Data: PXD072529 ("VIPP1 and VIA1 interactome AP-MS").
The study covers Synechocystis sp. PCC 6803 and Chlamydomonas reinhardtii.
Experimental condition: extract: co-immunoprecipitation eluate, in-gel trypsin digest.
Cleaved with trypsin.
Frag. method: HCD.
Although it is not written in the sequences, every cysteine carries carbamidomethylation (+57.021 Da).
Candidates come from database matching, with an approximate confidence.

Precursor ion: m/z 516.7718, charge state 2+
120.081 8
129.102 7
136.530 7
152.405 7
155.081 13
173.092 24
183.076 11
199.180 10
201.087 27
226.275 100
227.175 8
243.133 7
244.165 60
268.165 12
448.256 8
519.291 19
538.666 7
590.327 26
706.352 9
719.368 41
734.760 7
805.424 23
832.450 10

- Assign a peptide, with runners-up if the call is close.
  EAIEAAGFPK
Reliability: 99%

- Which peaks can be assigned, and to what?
  120.081: imm(F); 129.102: y1-H2O; 173.092: a2; 183.076: b2-H2O; 201.087: b2; 243.133: int. IE; 244.165: y2; 448.256: y4; 519.291: y5; 590.327: y6; 719.368: y7; 832.450: y8